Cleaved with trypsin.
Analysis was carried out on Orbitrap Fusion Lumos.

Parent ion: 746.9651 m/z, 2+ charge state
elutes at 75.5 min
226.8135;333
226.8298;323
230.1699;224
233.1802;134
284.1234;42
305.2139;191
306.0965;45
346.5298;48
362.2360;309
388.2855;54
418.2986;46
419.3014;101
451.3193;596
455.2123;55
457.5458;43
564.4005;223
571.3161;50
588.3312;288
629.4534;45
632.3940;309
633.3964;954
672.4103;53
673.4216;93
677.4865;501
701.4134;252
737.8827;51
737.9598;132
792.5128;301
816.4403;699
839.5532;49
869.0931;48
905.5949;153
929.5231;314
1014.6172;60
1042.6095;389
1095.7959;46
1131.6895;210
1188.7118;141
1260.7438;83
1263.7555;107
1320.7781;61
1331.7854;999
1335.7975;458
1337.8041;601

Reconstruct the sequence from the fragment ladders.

With m/z 746.9651 and charge 2+, the precursor has a neutral mass of 1491.916 Da.

y series, C-terminal end first, starting from the mass of water plus a proton (19.018):
y1 451.3193: +432.3015 = K(+304.21)
y2 564.4005: +113.0812 = L/I
y3 677.4865: +113.0860 = L/I
y4 792.5128: +115.0263 = D
y5 905.5949: +113.0821 = L/I
y7 1131.6895: +226.0946 = perhaps E + P (order unknown)
Mass difference, last y ion to MH+: 361.23 = G with the terminal +304.21

b ladder from the N-terminus, baseline proton = 1.007:
b1 362.2360: +361.2287 = G with the terminal +304.21
b3 588.3312: +226.0952 = perhaps E + P (order unknown)
b4 701.4134: +113.0822 = L/I
b5 816.4403: +115.0269 = D
b6 929.5231: +113.0828 = L/I
b7 1042.6095: +113.0864 = L/I
From the last b ion to the whole peptide (MH+, less water): 432.30 = K(+304.21)

So far the sequence reads (+304.21)-G<226.0952>LDLLK(+304.21), with masses in place of the unread parts. I and L are not distinguished.

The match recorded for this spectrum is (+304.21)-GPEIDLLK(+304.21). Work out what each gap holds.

Gap 226.0952 -> PE (226.095)
Total: 1491.916 Da calculated, 1491.916 Da from the precursor.

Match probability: 0.99
Peak assignments: [(305.2139, "intact tag"), (362.2360, "b1"), (451.3193, "y1"), (455.2123, "internal-PEID"), (564.4005, "y2"), (588.3312, "b3"), (673.4216, "a4"), (677.4865, "y3"), (701.4134, "b4"), (737.9598, "parent-H2O++"), (792.5128, "y4"), (816.4403, "b5"), (905.5949, "y5"), (929.5231, "b6"), (1014.6172, "a7"), (1042.6095, "b7"), (1131.6895, "y7")]